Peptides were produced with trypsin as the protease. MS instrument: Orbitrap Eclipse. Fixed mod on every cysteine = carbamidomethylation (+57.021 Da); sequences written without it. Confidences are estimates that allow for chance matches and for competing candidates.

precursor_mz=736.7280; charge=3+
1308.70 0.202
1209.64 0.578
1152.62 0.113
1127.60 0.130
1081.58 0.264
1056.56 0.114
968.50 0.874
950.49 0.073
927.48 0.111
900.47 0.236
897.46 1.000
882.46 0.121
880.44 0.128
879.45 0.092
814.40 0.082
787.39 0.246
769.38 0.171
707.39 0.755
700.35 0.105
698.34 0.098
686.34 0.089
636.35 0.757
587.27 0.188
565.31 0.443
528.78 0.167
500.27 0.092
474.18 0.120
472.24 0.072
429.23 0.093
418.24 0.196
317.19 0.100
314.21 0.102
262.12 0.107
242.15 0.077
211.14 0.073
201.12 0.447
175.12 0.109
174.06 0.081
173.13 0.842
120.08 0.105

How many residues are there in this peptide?
Its length is 22 residues.

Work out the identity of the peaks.
y1 at 175.12, y3 at 317.19, y4 at 418.24, y5 at 565.31, y6 at 636.35, y7 at 707.39, y8 at 897.46, y9 at 968.50, y10 at 1081.58, y11 at 1152.62, y12 at 1209.64, y13 at 1308.70, b2 at 201.12, b3 at 314.21, b4 at 429.23, b8 at 787.39, b9 at 900.47, b11 at 1056.56, b12 at 1127.60, y8-H2O at 879.45, y8-NH3 at 880.44, y9-H2O at 950.49, b7-H2O at 698.34, b8-H2O at 769.38, b9-H2O at 882.46, a2 at 173.13, internal GAL at 242.15, internal AW(kyn) at 262.12, imm(F) at 120.08

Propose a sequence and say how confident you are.
1. SLLDTDAALVGALAW(kyn)AAFTAAR (prob. 90%)

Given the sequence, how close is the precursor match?
That is an error of +1.6 ppm, since the calculated m/z is 736.7268.